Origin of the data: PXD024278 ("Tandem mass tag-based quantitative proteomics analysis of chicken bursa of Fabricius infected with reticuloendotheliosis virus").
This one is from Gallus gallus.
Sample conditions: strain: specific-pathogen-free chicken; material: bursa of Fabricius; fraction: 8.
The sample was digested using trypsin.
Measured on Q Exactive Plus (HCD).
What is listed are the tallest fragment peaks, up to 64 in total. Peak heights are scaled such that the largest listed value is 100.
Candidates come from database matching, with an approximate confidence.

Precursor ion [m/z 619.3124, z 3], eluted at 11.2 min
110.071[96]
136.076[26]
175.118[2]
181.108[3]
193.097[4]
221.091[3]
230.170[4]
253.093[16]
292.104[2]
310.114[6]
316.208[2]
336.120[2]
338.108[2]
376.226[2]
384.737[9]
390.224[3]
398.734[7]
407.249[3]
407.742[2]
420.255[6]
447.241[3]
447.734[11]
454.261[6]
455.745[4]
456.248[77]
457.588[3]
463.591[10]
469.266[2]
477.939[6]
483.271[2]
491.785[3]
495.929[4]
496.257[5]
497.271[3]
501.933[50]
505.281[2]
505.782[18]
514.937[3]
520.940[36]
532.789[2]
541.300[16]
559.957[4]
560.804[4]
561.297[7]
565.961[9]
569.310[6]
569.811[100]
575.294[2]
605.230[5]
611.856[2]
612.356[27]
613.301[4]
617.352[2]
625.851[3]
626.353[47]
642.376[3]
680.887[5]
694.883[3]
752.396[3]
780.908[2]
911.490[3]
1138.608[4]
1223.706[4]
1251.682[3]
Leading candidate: [TMT6plex]-RVSSHDVAGLHDGYGG (confident, 99%)
Modified residues: a TMT 6/10/11-plex tag on the N-terminus | Precursor mass error: -1.2 ppm | Cleavages seen: 9 of 15 | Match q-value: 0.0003 | Protein match: Proteasome subunit beta type-5 (PSMB5, P34065) | Species: Gallus gallus | Residues whose order the peaks leave open: R1-H5, Y14-G16
Fragment annotation: 110.071 [Imm-H]; 136.076 [Imm-Y]; 193.097 [internal-GY-28]; 221.091 [internal-GY]; 230.170 [intact tag]; 253.093 [internal-HD]; 310.114 [internal-HDG]; 336.120 [internal-DGY]; 390.224 [b5-17^2+]; 398.734 [b5^2+]; 447.241 [b6-18^2+]; 447.734 [b6-17^2+]; 456.248 [b6^2+]; 497.271 [b7-17^2+]; 505.782 [b7^2+]; 532.789 [b8-17^2+]; 541.300 [b8^2+]; 560.804 [b9-18^2+]; 561.297 [b9-17^2+]; 569.811 [b9^2+]; 605.230 [y6]; 617.352 [b10-18^2+]; 626.353 [b10^2+]; 642.376 [b4-17]; 694.883 [b11^2+]; 752.396 [b12^2+]; 780.908 [b13^2+]; 911.490 [b6]; 1138.608 [b9]